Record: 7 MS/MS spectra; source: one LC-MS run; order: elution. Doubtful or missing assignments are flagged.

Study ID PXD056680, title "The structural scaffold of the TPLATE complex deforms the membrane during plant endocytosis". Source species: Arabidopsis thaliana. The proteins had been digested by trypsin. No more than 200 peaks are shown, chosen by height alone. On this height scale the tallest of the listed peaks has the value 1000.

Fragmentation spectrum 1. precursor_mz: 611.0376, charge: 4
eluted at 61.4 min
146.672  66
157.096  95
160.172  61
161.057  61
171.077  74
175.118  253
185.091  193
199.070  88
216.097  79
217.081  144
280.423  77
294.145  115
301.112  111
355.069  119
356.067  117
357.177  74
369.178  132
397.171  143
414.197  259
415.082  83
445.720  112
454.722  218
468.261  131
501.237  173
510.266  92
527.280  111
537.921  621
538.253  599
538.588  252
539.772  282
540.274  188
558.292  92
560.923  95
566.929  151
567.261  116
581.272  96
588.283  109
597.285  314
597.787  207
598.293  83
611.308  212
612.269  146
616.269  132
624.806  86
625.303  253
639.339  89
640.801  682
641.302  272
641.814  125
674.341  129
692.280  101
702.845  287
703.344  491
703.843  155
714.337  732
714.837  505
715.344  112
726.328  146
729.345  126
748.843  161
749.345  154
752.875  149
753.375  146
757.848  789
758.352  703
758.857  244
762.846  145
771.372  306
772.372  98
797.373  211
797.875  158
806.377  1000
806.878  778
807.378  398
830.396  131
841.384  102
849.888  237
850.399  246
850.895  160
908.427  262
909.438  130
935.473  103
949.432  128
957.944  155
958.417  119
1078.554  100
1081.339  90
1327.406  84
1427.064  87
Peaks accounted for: [(806.377, "y14(2+)"), (757.848, "y13(2+)"), (806.878, "y14(2+)+i"), (714.337, "y12(2+)"), (758.352, "y13(2+)+i"), (640.801, "y11(2+)"), (537.921, "y14(3+)"), (538.253, "y14(3+)+i"), (714.837, "y12(2+)+i"), (807.378, "y14(2+)+2i"), (597.285, "y10(2+)"), (771.372, "y6"), (539.772, "y9(2+)"), (641.302, "y11(2+)+i"), (908.427, "y7"), (414.197, "b4"), (175.118, "y1"), (538.588, "y14(3+)+2i"), (758.857, "y13(2+)+2i"), (849.888, "y15(2+)"), (454.722, "y7(2+)"), (797.373, "y14-H2O(2+)"), (597.787, "y10(2+)+i"), (185.091, "int. SP"), (540.274, "y9(2+)+i"), (748.843, "y13-H2O(2+)"), (797.875, "y14-H2O(2+)+i"), (957.944, "y17(2+)"), (749.345, "y13-H2O(2+)+i"), (566.929, "y15(3+)"), (726.328, "b7-NH3"), (217.081, "int. SE"), (397.171, "b4-NH3"), (830.396, "b8"), (468.261, "y3"), (909.438, "y7+i"), (949.432, "y17-NH3(2+)"), (567.261, "y15(3+)+i"), (715.344, "y12(2+)+2i"), (445.720, "y7-H2O(2+)"), (301.112, "int. GNE"), (527.280, "b5"), (588.283, "y10-H2O(2+)"), (841.384, "y15-NH3(2+)"), (1078.554, "y9"), (772.372, "y6+i"), (157.096, "int. SP-CO"), (199.070, "int. SE-H2O"), (598.293, "y10(2+)+2i"), (357.177, "int. NEL")]
Match: LGNELSESPSFSDGLHSSEH[+57.0215]VR
Assignment confidence: moderate, 70%
Could also be: something unlisted - very weak, 30%

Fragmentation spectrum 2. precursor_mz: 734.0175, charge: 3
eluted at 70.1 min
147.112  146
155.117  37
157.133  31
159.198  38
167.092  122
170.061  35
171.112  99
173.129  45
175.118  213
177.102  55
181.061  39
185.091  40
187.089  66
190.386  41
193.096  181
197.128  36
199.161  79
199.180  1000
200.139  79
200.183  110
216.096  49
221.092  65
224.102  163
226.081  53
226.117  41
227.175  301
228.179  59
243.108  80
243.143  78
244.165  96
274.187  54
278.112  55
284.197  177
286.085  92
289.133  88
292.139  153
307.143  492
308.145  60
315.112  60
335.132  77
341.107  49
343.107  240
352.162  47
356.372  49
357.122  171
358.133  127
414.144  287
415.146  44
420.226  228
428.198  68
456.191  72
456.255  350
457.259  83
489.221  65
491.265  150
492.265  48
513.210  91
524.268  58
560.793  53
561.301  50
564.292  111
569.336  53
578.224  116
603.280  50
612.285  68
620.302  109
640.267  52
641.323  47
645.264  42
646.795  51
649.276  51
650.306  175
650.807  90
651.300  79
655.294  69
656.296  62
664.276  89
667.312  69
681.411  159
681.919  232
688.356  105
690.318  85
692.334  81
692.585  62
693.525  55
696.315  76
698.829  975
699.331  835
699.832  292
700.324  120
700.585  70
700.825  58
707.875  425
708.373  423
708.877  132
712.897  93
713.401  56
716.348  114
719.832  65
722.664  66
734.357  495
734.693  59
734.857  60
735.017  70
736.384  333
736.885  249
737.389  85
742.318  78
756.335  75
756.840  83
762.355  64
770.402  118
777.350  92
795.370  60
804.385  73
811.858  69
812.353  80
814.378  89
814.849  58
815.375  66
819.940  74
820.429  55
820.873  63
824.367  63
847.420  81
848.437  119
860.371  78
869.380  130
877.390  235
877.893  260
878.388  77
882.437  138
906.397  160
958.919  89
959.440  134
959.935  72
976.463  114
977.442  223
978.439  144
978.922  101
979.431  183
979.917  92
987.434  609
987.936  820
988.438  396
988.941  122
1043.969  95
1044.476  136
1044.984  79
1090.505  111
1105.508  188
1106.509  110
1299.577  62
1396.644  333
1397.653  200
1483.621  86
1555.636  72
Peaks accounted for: [(199.180, "a2"), (698.829, "y11(2+)"), (699.331, "y11(2+)+i"), (987.936, "y16(2+)+i"), (987.434, "y16(2+)"), (307.143, "y2"), (988.438, "y16(2+)+2i"), (1396.644, "y11"), (227.175, "b2"), (699.832, "y11(2+)+2i"), (877.893, "y14(2+)+i"), (877.390, "y14(2+)"), (420.226, "y3"), (1397.653, "y11+i"), (1105.508, "y9"), (979.431, "y16-NH3(2+)+i"), (284.197, "b3"), (650.306, "y10(2+)"), (491.265, "y4"), (147.112, "y1"), (1044.476, "y17(2+)+i"), (959.440, "y8-NH3"), (358.133, "int. NQD"), (988.941, "y16(2+)+3i"), (716.348, "y6-NH3"), (976.463, "y8"), (1106.509, "y9+i"), (200.183, "a2+i"), (620.302, "y5"), (978.922, "y16-NH3(2+)"), (1043.969, "y17(2+)"), (777.350, "int. PH[+57.0215]EENI"), (650.807, "y10(2+)+i"), (958.919, "y15(2+)"), (289.133, "y2-H2O"), (690.318, "y11-NH3(2+)"), (756.840, "y12(2+)+i"), (847.420, "y7"), (812.353, "y13-NH3(2+)+i"), (1044.984, "y17(2+)+2i"), (335.132, "int. GYN"), (878.388, "y14(2+)+2i"), (696.315, "y17(3+)"), (756.335, "y12(2+)"), (804.385, "b7"), (811.858, "y13-NH3(2+)"), (1299.577, "y10"), (308.145, "y2+i"), (228.179, "b2+i"), (561.301, "b5"), (603.280, "y5-NH3"), (492.265, "y4+i")]
Match: LLGYNQDPH[+57.0215]EENIEALC[+57.0215]K
Assignment confidence: strong, 90%
Chemical formula: C94H146N26O33S; Calculated monoisotopic mass: 2199.0266 Da; Mass error: +1.8 ppm; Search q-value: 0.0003; Order not shown by the fragments: N12-I13

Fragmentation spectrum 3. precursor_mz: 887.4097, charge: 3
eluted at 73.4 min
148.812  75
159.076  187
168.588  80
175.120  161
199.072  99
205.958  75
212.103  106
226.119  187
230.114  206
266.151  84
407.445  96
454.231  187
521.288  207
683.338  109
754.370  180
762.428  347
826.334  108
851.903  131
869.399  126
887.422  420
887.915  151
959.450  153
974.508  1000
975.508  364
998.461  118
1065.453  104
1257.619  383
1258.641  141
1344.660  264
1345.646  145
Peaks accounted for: [(974.508, "y8"), (975.508, "y8+i"), (762.428, "y6"), (521.288, "y4"), (230.114, "int. TQ"), (454.231, "b4"), (159.076, "int. TG"), (226.119, "b2"), (754.370, "b8"), (175.120, "y1"), (869.399, "b9"), (683.338, "b7"), (212.103, "int. TQ-H2O")]
Match: PQLDTGAADESEAGDTQPDLQAQFR
Assignment confidence: strong, 90%
Chemical formula: C110H170N32O45; Calculated monoisotopic mass: 2659.1998 Da; Mass error: +2.8 ppm; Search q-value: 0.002; Source protein: Probable splicing factor 3A subunit 1 (At1g14650, Q8RXF1); Order not shown by the fragments: P1-Q2, L3-D4, T5-A7, E10-Q17, P18-D19, L20-Q21, A22-F24

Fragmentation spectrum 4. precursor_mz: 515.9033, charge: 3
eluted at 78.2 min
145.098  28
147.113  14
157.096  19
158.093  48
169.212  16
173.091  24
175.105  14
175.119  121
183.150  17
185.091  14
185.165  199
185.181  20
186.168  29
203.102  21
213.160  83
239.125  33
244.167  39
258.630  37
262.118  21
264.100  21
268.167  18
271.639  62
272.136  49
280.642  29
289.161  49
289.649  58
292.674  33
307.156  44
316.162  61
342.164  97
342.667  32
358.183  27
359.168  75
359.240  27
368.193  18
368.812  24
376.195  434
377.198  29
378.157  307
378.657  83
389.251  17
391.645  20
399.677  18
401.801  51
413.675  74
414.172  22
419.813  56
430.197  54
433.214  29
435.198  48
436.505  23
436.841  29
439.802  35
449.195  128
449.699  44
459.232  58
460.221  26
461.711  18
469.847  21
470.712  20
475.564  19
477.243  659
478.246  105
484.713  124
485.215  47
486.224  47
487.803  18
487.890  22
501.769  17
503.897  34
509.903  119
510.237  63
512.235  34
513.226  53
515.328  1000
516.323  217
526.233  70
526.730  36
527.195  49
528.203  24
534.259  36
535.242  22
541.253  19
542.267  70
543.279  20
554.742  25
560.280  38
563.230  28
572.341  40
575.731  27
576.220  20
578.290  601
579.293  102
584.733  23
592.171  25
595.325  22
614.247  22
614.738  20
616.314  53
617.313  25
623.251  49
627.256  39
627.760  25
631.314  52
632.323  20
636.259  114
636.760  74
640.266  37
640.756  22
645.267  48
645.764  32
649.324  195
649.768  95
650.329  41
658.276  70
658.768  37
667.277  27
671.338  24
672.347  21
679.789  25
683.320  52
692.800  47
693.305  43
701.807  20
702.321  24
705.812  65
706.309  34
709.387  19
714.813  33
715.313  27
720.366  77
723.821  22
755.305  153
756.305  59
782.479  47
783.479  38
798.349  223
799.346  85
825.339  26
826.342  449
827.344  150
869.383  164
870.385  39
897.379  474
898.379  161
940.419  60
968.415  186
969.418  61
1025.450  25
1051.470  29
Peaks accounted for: [(477.243, "y4"), (578.290, "y5"), (897.379, "b8"), (826.342, "b7"), (376.195, "y3"), (185.165, "a2"), (649.324, "y6"), (968.415, "b9"), (898.379, "b8+i"), (755.305, "b6"), (827.344, "b7+i"), (175.119, "y1"), (509.903, "parent-H2O(3+)"), (478.246, "y4+i"), (579.293, "y5+i"), (213.160, "b2"), (720.366, "y7"), (359.168, "y3-NH3"), (658.276, "y12-H2O(2+)"), (510.237, "parent-H2O(3+)+i"), (316.162, "y6-H2O(2+)"), (969.418, "b9+i"), (940.419, "a9"), (756.305, "b6+i"), (459.232, "y4-H2O"), (289.649, "y5(2+)"), (631.314, "y6-H2O"), (289.161, "y2"), (272.136, "y2-NH3"), (158.093, "y1-NH3"), (650.329, "y6+i"), (560.280, "y5-H2O"), (658.768, "y12-NH3(2+)"), (239.125, "y4(2+)"), (714.813, "y13-H2O(2+)"), (377.198, "y3+i"), (280.642, "y5-H2O(2+)"), (186.168, "a2+i"), (145.098, "int. AT-CO"), (715.313, "y13-H2O(2+)+i"), (667.277, "y12(2+)"), (358.183, "y3-H2O"), (460.221, "y4-NH3"), (173.091, "int. AT"), (584.733, "y11-H2O(2+)"), (723.821, "y13(2+)"), (262.118, "int. FN"), (203.102, "int. TT"), (632.323, "y6-H2O+i"), (185.091, "int. TT-H2O")]
Match: VLFNLDAAATTSNR, carrying an iron(III) ion in place of three protons (+52.911 Da) at an undetermined site
Assignment confidence: strong, 90%

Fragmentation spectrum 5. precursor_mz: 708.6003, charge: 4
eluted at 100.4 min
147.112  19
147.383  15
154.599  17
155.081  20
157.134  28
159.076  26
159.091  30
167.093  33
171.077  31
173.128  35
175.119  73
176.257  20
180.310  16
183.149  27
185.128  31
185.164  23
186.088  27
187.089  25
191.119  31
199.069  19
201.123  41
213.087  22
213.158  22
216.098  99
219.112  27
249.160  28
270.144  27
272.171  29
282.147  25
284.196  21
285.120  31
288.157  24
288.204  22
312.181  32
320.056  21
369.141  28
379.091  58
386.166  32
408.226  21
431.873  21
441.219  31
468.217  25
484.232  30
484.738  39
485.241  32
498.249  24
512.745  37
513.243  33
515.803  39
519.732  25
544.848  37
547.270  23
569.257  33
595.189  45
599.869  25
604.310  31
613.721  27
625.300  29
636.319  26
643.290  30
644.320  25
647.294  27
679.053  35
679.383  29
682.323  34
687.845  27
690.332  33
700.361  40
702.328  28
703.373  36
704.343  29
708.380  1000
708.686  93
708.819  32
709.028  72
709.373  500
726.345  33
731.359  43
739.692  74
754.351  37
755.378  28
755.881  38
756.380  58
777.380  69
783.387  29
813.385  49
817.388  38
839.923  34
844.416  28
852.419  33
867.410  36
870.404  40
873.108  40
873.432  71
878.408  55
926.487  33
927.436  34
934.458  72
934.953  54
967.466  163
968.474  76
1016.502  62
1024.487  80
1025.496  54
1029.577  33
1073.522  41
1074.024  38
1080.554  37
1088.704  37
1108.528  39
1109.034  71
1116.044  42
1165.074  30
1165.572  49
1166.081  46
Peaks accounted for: [(967.466, "y9"), (216.098, "b2"), (968.474, "y9+i"), (175.119, "y1"), (934.458, "y16(2+)"), (1109.034, "y19(2+)+i"), (756.380, "y13(2+)+i"), (934.953, "y16(2+)+i"), (1165.572, "y20(2+)+i"), (813.385, "y7"), (1166.081, "y20(2+)+2i"), (1073.522, "b20-NH3(2+)"), (870.404, "y8"), (1108.528, "y19(2+)"), (755.881, "y13(2+)"), (1074.024, "b20-NH3(2+)+i"), (1080.554, "y10"), (867.410, "b15-H2O(2+)"), (726.345, "y6"), (386.166, "b4-H2O"), (312.181, "y2"), (285.120, "b3-H2O"), (441.219, "y3"), (1165.074, "y20(2+)"), (484.232, "y9(2+)"), (704.343, "parent-NH3(4+)"), (783.387, "b8-H2O"), (270.144, "int. STV-H2O"), (186.088, "y4(3+)"), (288.157, "int. STV"), (284.196, "int. VLA"), (199.069, "b2-NH3")]
Match: TNSTVLANYIEDHH[+57.0215]VLPGSGIDEHR
Assignment confidence: very weak, 35%
Could also be: TNSTVLANYIEDH[+57.0215]HVLPGSGIDEHR - very weak, 30%; something unlisted - very weak, 35%
The site of the modification is ambiguous.

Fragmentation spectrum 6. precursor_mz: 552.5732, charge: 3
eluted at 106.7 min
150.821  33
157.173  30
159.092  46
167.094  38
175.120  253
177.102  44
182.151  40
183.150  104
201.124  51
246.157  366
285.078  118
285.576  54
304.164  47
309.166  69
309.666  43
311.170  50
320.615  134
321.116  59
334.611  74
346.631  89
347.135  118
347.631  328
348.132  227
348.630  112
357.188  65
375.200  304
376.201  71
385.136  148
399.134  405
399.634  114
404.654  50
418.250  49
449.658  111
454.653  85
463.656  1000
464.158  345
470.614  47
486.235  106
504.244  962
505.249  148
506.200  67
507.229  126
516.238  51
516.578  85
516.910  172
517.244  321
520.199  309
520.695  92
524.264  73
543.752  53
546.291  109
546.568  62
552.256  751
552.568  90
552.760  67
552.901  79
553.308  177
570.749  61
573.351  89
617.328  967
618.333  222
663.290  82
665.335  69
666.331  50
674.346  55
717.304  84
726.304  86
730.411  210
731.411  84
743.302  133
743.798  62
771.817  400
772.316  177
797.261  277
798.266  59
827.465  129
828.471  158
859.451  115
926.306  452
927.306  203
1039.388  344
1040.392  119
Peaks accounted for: [(617.328, "y5"), (504.244, "y4"), (926.306, "b8"), (771.817, "y13(2+)"), (246.157, "y2"), (1039.388, "b9"), (375.200, "y3"), (797.261, "b7"), (175.120, "y1"), (618.333, "y5+i"), (730.411, "y6"), (927.306, "b8+i"), (772.316, "y13(2+)+i"), (505.249, "y4+i"), (743.302, "y12(2+)"), (1040.392, "b9+i"), (859.451, "y7"), (486.235, "y4-H2O"), (552.568, "parent(3+)"), (731.411, "y6+i"), (663.290, "y11(2+)"), (552.901, "parent(3+)+i"), (376.201, "y3+i"), (309.166, "y5(2+)"), (357.188, "y3-H2O"), (546.568, "parent-H2O(3+)"), (743.798, "y12(2+)+i"), (570.749, "y9(2+)"), (798.266, "b7+i"), (309.666, "y5(2+)+i")]
Match: LGC[+57.0215]GQVEELIEEAR plus an iron(III) ion in place of three protons (+52.911 Da), site not determined
Assignment confidence: strong, 90%

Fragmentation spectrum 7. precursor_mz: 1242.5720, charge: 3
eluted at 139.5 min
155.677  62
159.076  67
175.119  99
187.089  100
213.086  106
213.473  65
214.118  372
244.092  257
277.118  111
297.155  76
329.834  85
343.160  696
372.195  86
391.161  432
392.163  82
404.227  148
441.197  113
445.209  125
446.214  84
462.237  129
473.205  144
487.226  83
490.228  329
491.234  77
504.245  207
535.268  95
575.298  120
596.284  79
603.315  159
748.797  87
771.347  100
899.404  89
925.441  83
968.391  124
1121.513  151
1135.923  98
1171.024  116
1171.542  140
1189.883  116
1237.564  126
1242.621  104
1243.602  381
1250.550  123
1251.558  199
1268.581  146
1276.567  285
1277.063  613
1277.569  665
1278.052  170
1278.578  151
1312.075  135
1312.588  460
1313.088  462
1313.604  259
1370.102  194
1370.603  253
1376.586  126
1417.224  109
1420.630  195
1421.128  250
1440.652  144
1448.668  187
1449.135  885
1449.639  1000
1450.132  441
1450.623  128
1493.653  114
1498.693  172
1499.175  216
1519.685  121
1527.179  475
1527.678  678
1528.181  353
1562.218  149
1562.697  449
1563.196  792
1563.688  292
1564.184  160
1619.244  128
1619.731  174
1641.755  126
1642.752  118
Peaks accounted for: [(343.160, "b3"), (1277.569, "y22(2+)+2i"), (1277.063, "y22(2+)+i"), (391.161, "int. NEF"), (214.118, "b2"), (490.228, "b4"), (1276.567, "y22(2+)"), (504.245, "int. NEFI"), (603.315, "b5"), (1562.218, "y29(2+)"), (404.227, "y3"), (473.205, "b4-NH3"), (1312.075, "y23(2+)"), (1250.550, "y11"), (441.197, "int. PDVE"), (535.268, "y4"), (392.163, "int. NEF+i"), (491.234, "b4+i")]
Match: VNEFIAGVGTDAPDVEEENVFSRPSVGYD[-18.0106]DMWAK
Assignment confidence: very weak, 10%
Could also be: VNEFIAGVGTDAPDVEEENVFSRPSVGYDD[-18.0106]MWAK - very weak, 10%; VNEFIAGVGTDAPDVEEENVFSRPS[-18.0106]VGYDDMWAK - very weak, 5%; something unlisted - moderate, 75%
The site of the modification is ambiguous.